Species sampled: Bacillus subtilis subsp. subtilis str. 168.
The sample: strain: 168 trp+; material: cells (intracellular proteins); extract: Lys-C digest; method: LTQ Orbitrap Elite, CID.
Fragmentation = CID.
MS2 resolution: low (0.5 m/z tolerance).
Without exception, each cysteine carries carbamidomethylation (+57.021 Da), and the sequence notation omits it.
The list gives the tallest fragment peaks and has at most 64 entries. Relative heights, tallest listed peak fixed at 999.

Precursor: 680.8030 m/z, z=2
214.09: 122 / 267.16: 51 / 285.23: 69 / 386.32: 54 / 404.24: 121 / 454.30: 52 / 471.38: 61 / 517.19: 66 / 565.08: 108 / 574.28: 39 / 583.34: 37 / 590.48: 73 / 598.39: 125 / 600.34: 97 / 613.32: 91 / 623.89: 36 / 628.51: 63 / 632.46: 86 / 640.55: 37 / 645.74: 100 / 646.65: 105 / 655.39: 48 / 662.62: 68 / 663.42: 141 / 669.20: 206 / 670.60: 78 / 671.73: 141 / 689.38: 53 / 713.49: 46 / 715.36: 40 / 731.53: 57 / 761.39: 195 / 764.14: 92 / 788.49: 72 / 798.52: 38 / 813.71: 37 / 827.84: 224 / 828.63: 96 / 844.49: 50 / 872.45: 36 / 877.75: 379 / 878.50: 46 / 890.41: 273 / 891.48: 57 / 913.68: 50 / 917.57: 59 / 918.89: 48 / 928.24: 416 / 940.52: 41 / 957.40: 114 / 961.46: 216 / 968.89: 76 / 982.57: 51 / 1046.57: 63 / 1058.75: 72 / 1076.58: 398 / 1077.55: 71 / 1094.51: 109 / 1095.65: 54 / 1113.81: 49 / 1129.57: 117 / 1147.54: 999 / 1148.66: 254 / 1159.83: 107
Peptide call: NVADAEDELHTF
Probability: 99%
Close rivals: none found
Modifications: none
Error: -2.1 ppm
Matched intensity: 53%
Bonds covered: 11 of 11
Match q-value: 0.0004
Protein: D-3-phosphoglycerate dehydrogenase (serA, P35136)
Protein positions: 30-41
Observed mass: 1359.591 Da
Matched peaks: b2 at 214.09, b3 at 285.23, y3-H2O at 386.32, y3 at 404.24, b5-NH3 at 454.30, b5 at 471.38, y4 at 517.19, y10^2 at 574.28, b6-NH3 at 583.34, b11^2 at 598.39, b6 at 600.34, y11^2 at 623.89, prec-H2O^2 at 671.73, b7 at 715.36, y6 at 761.39, b8 at 844.49, y7-H2O at 872.45, y7 at 890.41, y7+i at 891.48, b9-NH3 at 940.52, b9 at 957.40, y8 at 961.46, y9 at 1076.58, b10 at 1094.51, b10+i at 1095.65, y10-H2O at 1129.57, y10 at 1147.54, y10+i at 1148.66